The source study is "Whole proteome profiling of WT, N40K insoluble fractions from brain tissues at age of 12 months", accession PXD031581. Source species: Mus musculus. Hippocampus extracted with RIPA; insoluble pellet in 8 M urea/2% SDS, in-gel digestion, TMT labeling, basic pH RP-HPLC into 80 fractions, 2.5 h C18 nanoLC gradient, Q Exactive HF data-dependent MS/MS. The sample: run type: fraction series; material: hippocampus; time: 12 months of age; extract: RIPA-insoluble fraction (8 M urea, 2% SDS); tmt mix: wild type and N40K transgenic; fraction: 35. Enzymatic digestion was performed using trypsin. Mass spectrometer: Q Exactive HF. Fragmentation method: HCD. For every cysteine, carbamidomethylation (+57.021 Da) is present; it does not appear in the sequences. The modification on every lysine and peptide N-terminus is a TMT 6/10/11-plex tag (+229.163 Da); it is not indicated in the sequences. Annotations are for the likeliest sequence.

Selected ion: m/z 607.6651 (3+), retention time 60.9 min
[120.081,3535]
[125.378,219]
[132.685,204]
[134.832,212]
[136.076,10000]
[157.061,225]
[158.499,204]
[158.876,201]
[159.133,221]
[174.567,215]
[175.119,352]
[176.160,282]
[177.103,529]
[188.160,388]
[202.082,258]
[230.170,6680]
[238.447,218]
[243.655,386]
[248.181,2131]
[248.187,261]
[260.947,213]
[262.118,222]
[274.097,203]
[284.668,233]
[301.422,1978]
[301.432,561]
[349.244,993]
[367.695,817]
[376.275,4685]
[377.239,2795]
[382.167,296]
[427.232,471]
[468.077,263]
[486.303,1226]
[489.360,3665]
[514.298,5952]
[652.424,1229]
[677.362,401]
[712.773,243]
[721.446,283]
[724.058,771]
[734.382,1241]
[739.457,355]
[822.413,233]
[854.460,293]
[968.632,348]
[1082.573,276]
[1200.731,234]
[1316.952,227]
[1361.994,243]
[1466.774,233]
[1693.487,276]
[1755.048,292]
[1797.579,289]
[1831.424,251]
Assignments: 120.08 -> Imm-F, 136.08 -> Imm-Y, 202.08 -> NS internal, 230.17 -> intact tag, 262.12 -> FN internal, 349.24 -> a1, 367.70 -> b4(2+), 376.28 -> y1, 377.24 -> b1, 486.30 -> a2, 489.36 -> y2, 514.30 -> b2, 652.42 -> y3, 677.36 -> b3, 721.45 -> y4-H2O, 734.38 -> b4, 739.46 -> y4
Top hit: FHYGFNSSYLK
Probability: 0.99
Mods: only the fixed ones; Elemental formula: C82[13C]8H127N17[15N]2O21; Monoisotopic mass: 1819.9663 Da; Error: +3.9 ppm; Cleavages seen: 8 of 10; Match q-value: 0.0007; Protein's organism: Mus musculus; Measured neutral mass: 1819.973 Da; Residues whose order the peaks leave open: F5-S7